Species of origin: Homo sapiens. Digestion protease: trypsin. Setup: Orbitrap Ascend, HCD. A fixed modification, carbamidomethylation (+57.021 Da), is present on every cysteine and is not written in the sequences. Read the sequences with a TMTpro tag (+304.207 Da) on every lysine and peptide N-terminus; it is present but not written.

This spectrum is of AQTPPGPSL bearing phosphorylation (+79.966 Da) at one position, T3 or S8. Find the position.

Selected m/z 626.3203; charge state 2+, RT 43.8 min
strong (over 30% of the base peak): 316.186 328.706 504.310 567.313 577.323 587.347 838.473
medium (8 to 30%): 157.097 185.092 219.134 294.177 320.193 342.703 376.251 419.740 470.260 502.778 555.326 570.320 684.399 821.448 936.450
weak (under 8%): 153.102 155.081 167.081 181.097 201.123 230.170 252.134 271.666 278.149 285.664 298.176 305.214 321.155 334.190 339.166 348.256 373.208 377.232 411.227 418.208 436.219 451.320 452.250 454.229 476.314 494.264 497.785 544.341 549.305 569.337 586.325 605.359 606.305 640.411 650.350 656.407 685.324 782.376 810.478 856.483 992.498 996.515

Modification site T3, peptide AQT(ph)PPGPSL. The fragment evidence, y3 at 316.186, y5 at 470.260 and y6 at 567.313, agrees with T3 but not with S8.

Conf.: confident
Peak identities:
mz,ion
219.134,y2
316.186,y3
373.208,y4
470.260,y5
567.313,y6
376.251,b1
504.310,b2
685.324,b3
782.376,b4
936.450,b6
201.123,y2-H2O
298.176,y3-H2O
452.250,y5-H2O
549.305,y6-H2O
650.350,y7-H3PO4
587.347,b3-H3PO4
684.399,b4-H3PO4
838.473,b6-H3PO4
348.256,a1
476.314,a2
155.081,PG internal
157.097,PS-CO internal
167.081,PS-H2O internal
185.092,PS internal
252.134,PPG internal
339.166,PGPS internal
436.219,PPGPS internal
305.214,intact tag